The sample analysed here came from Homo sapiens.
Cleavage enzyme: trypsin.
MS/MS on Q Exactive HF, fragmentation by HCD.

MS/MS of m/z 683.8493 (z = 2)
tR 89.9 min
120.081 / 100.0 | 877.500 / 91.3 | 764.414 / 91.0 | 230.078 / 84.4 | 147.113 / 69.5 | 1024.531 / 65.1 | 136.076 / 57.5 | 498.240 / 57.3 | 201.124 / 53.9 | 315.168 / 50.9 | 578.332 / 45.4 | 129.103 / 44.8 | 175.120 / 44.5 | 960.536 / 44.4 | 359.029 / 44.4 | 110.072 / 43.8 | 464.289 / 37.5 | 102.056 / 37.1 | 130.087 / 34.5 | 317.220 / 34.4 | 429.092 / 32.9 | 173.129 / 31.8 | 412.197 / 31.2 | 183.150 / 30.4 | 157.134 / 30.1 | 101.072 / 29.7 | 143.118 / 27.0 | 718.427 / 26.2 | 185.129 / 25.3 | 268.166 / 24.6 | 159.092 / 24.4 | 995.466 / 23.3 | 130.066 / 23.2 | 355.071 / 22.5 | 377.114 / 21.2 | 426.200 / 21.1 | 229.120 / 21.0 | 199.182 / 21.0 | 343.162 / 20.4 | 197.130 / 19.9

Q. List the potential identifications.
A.
1. GGDIM[+15.9949]LWNFGIK [0.99]

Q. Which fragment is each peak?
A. 147.113 y(1), 317.220 y(3), 464.289 y(4), 578.332 y(5), 764.414 y(6), 877.500 y(7), 1024.531 y(8), 230.078 b(3), 343.162 b(4), 129.103 y(1)-H2O, 130.087 y(1)-NH3, 960.536 y(8)-CH4SO, 426.200 b(5)-CH4SO, 315.168 a(4), 201.124 internal DI-CO, 229.120 internal DI, 120.081 imm(F), 159.092 imm(W)

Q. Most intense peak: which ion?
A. The signal at m/z 120.081 corresponds to imm(F), namely the immonium ion of phenylalanine.

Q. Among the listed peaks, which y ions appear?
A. y1, y3, y4, y5, y6, y7 and y8.